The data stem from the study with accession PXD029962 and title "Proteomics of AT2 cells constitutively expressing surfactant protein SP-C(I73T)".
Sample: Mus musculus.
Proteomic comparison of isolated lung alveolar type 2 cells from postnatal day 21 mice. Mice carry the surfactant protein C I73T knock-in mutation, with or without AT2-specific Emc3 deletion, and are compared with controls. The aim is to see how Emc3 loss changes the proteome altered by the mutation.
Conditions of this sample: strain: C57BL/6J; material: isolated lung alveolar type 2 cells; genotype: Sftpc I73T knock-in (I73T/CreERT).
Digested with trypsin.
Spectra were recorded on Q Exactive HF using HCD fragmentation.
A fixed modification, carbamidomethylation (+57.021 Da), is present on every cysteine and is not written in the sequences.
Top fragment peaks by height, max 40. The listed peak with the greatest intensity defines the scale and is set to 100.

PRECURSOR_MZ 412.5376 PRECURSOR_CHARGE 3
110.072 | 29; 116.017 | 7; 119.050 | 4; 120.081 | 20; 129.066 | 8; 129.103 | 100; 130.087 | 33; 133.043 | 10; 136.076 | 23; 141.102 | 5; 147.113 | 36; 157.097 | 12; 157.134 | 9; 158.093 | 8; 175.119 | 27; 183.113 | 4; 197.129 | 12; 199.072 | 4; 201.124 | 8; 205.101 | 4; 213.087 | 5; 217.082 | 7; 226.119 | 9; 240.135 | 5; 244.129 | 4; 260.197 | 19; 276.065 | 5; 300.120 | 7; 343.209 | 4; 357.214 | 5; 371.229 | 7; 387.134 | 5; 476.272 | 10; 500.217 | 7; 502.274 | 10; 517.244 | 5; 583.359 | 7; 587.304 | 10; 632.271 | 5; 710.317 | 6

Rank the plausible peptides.
CDKLDQSEIK (99%)

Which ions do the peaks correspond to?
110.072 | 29 ?; 116.017 | 7 ?; 119.050 | 4 ?; 120.081 | 20 ?; 129.066 | 8 ?; 129.103 | 100 y1-H2O; 130.087 | 33 y1-NH3; 133.043 | 10 a1; 136.076 | 23 ?; 141.102 | 5 ?; 147.113 | 36 y1; 157.097 | 12 ?; 157.134 | 9 ?; 158.093 | 8 ?; 175.119 | 27 ?; 183.113 | 4 ?; 197.129 | 12 ?; 199.072 | 4 ?; 201.124 | 8 ?; 205.101 | 4 ?; 213.087 | 5 ?; 217.082 | 7 ?; 226.119 | 9 ?; 240.135 | 5 ?; 244.129 | 4 ?; 260.197 | 19 y2; 276.065 | 5 b2; 300.120 | 7 ?; 343.209 | 4 ?; 357.214 | 5 internal-DKL; 371.229 | 7 y3-H2O; 387.134 | 5 b3-NH3; 476.272 | 10 y4; 500.217 | 7 b4-NH3; 502.274 | 10 ?; 517.244 | 5 b4; 583.359 | 7 ?; 587.304 | 10 y5-NH3; 632.271 | 5 b5; 710.317 | 6 ?

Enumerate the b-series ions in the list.
b2, b4 and b5.

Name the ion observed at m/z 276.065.
m/z 276.065 represents b2, namely the first 2 residues (CD), charge 1+.

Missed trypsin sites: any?
1 missed, following K3.

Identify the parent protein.
Dedicator of cytokinesis protein 9 (Dock9, Q8BIK4), residues 1301 to 1310.